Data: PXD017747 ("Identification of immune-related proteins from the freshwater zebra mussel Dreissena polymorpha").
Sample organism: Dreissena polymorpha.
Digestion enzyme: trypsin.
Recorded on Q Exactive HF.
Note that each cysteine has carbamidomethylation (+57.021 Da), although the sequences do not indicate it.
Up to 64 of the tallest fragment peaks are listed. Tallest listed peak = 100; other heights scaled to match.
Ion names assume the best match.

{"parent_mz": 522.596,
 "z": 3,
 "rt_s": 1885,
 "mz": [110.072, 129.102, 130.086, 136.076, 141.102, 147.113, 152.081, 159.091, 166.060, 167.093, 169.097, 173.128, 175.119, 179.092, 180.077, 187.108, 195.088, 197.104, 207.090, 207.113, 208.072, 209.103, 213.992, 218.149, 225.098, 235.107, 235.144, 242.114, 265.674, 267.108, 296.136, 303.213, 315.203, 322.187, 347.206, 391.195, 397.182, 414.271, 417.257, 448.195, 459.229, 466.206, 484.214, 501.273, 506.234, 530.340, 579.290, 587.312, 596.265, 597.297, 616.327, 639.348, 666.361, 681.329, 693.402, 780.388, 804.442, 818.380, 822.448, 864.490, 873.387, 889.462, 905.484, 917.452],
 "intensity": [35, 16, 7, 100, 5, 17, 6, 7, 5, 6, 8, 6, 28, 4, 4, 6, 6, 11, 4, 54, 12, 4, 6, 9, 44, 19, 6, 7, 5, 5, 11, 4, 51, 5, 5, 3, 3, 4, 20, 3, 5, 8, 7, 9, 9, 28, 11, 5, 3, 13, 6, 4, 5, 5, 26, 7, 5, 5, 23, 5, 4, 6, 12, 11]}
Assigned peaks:
ion	m/z
imm(H)	110.072
imm(Y)	136.076
y1	175.119
a2	197.104
b2-H2O	207.090
int HA	209.103
b2	225.098
y4++	265.674
b3	296.136
y2	303.213
y5++	347.206
int YIN	391.195
b4	397.182
y3	417.257
b5-H2O	466.206
b5	484.214
y4	530.340
b6-H2O	579.290
b6	597.297
y5	693.402
y6-H2O	804.442
y6	822.448
y7-CH4SO	905.484
Top candidate: SHATSLM[Oxidation]EYINKR (secure)
Molecular formula: C66H108N20O22S
Share of listed intensity explained: 52%
Backbone bonds with an ion: 11 of 12
From protein: Ferritin (DPMN_167929, A0A9D4IZ26)
Location: 74-86
Measured neutral mass: 1564.766 Da
Order not fixed by the main ion series: S1-H2